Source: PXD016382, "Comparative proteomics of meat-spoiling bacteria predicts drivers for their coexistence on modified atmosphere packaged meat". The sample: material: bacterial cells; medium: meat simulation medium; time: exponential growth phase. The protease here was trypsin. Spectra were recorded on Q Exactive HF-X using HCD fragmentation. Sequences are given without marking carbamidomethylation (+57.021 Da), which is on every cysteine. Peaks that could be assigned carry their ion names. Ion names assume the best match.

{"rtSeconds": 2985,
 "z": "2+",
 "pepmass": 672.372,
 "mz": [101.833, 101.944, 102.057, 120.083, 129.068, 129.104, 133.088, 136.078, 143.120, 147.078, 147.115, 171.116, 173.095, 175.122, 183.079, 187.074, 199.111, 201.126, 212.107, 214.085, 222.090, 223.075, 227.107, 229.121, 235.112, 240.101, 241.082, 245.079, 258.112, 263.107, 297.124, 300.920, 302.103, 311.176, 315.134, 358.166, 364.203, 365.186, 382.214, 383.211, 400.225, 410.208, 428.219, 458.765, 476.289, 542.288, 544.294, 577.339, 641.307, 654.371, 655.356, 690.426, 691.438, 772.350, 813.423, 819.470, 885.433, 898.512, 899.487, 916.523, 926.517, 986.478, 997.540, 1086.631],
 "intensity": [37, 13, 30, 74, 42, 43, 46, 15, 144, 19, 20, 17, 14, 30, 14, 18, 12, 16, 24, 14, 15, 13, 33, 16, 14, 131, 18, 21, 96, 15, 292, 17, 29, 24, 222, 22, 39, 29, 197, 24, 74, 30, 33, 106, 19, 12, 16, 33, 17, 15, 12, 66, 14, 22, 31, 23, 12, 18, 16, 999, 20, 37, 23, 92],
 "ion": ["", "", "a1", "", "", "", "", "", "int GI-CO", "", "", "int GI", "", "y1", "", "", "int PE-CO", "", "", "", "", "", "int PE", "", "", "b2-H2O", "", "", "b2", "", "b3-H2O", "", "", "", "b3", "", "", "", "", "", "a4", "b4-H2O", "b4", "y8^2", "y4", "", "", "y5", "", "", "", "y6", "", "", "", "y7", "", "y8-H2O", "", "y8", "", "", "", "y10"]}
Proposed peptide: EQGIPELTSTLR [99%]
Molecular formula: C57H98N16O21 | Share of listed intensity explained: 68% | Bonds covered: 8 of 11 | Protein: Hydrolase (BTBSAS_300013, A0A1D2KFI1) | Protein's organism: Brochothrix thermosphacta | Measured neutral mass: 1342.729 Da
Further peaks fit a co-eluting peptide: EAGVTIMYMAEK, 2+, precursor 671.83. Ions: y1 147.115, y5 641.307, y6 772.350, y7 885.433, y8 986.478